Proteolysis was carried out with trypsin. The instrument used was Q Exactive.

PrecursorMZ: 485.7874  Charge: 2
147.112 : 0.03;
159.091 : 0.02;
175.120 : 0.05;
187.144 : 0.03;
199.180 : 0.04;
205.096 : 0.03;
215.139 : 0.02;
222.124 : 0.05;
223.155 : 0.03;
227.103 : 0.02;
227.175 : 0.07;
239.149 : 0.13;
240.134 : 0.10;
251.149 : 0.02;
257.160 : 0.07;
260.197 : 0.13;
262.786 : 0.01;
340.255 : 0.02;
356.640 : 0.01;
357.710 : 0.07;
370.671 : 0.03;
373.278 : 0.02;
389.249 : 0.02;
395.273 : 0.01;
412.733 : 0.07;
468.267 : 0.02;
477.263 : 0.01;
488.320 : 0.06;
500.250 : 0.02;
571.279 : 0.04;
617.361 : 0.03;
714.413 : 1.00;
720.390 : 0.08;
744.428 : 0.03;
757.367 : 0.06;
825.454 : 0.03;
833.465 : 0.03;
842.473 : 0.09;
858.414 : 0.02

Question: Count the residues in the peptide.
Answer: 8 residues in total.

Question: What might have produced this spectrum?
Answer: KQPEVTIR
ID confidence: 99%

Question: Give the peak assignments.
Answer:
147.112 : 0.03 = unknown;
159.091 : 0.02 = unknown;
175.120 : 0.05 = y1;
187.144 : 0.03 = int(TI-CO);
199.180 : 0.04 = unknown;
205.096 : 0.03 = unknown;
215.139 : 0.02 = int(TI);
222.124 : 0.05 = unknown;
223.155 : 0.03 = unknown;
227.103 : 0.02 = int(PE);
227.175 : 0.07 = unknown;
239.149 : 0.13 = b2-H2O;
240.134 : 0.10 = b2-NH3;
251.149 : 0.02 = unknown;
257.160 : 0.07 = b2;
260.197 : 0.13 = unknown;
262.786 : 0.01 = unknown;
340.255 : 0.02 = unknown;
356.640 : 0.01 = unknown;
357.710 : 0.07 = y6++;
370.671 : 0.03 = unknown;
373.278 : 0.02 = unknown;
389.249 : 0.02 = y3;
395.273 : 0.01 = unknown;
412.733 : 0.07 = y7-H2O++;
468.267 : 0.02 = unknown;
477.263 : 0.01 = unknown;
488.320 : 0.06 = y4;
500.250 : 0.02 = unknown;
571.279 : 0.04 = unknown;
617.361 : 0.03 = y5;
714.413 : 1.00 = y6;
720.390 : 0.08 = unknown;
744.428 : 0.03 = unknown;
757.367 : 0.06 = unknown;
825.454 : 0.03 = unknown;
833.465 : 0.03 = unknown;
842.473 : 0.09 = y7;
858.414 : 0.02 = unknown

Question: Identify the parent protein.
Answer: Rrp15p protein (MIF21.13, F4K087), residues 76 to 83 (shared; other genes: 3).

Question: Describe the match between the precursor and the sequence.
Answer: The theoretical m/z is 485.7876, which gives an error of -0.5 ppm.

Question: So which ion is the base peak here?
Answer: m/z 714.413 represents y6, namely the last 6 residues (PEVTIR), charge 1+.